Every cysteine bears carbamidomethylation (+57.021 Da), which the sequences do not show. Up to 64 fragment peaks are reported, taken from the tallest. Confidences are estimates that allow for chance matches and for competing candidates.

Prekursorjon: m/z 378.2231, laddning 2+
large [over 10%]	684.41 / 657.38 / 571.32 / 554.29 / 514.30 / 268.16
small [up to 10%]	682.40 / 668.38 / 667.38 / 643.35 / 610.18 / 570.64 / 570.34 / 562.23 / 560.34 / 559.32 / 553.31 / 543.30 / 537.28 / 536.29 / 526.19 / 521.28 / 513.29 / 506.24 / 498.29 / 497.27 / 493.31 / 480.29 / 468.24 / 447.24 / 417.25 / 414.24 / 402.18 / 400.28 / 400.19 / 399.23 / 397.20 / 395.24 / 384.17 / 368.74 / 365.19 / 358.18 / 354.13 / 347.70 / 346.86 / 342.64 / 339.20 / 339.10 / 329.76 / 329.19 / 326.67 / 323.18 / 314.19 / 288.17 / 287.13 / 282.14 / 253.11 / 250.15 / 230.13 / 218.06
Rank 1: ALGPLER (95%)
Intensity explained: 45%; Backbone bonds with an ion: 4 of 6; Protein: MarR-family HTH transcriptional regulator / N-acyltransferase (CCNA_03989, A0A0H3J4B5); Position in protein: 76-82; Measured neutral mass: 754.432 Da; Order taken from the database: L5-R7
Fragment annotation: 571.32: y5+; 684.41: y6+; 514.30: y4+; 497.27: y4-NH3+; 417.25: y3+; 339.20: b4+; 553.31: y5-H2O+; 287.13: y2-NH3+; 667.38: y6-NH3+

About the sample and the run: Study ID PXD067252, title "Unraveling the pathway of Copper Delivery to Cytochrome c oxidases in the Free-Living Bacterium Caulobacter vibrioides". Material from Caulobacter vibrioides NA1000 was analysed. Sample conditions: strain: NA1000; material: whole cells. Protease for the digest: trypsin. Instrument = timsTOF Pro.